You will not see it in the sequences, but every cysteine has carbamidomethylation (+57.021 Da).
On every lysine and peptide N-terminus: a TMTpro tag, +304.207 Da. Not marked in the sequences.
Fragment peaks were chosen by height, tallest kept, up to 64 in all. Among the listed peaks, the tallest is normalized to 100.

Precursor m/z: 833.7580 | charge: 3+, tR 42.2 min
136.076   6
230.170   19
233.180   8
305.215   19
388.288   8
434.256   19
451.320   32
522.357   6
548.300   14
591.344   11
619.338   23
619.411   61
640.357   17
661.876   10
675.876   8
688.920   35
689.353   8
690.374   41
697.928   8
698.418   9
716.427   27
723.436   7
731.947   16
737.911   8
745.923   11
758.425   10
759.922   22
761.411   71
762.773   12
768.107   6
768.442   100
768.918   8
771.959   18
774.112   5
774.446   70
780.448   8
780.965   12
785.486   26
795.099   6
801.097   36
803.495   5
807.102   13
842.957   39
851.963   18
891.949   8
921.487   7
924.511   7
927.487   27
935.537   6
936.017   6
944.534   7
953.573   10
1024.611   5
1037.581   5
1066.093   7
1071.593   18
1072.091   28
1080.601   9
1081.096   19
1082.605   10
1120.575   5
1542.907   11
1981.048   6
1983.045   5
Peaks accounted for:
mz,ion
451.320,y1+
522.357,y2+
619.411,y3+
737.911,y11++
434.256,b1+
548.300,b2+
619.338,b3+
690.374,b4+
761.411,b5+
689.353,b10++
785.486,y5-H3PO4+
953.573,y7-H3PO4+
1024.611,y8-H3PO4+
688.920,y11-H3PO4++
927.487,b7-H3PO4+
640.357,b10-H3PO4++
675.876,b11-H3PO4++
759.922,b13-H3PO4++
891.949,b15-H3PO4++
591.344,a3+
801.097,precursor-H3PO4+++
305.215,cleaved tag
Best hit: ENAAAPS(ph)PVRAPAPS(ph)PAK
Match probability: 99%
Mods: phosphorylation on S7 and phosphorylation on S15
Formula: C91[13C]14H175N25[15N]4O36P2
Monoisotopic mass: 2498.2581 Da
Intensity explained: 45%
Cleavages seen: 10 of 17
Protein: Paralemmin-1 (PALM, O75781)
Position in protein: 110-127
Organism: Homo sapiens
Measured neutral mass: 2498.252 Da
Stretches of unproven order: P6-S7, P8-R10, A11-S15

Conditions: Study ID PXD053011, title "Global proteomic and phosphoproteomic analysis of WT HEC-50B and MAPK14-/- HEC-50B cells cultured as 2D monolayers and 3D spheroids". Organism(s): Homo sapiens. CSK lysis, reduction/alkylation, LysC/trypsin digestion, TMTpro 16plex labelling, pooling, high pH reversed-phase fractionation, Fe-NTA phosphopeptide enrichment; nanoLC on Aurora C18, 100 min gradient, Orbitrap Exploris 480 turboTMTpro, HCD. Recorded for this sample: strain: HEC-50B; material: cells; time: 12 days culture; extract: phosphopeptides (Fe-NTA enrichment); mixed conditions: wild type and MAPK14 knockout, 2D monolayer and 3D spheroid; fraction: 2. Proteolysis: trypsin. How were the spectra acquired? On Orbitrap Exploris 480, using HCD.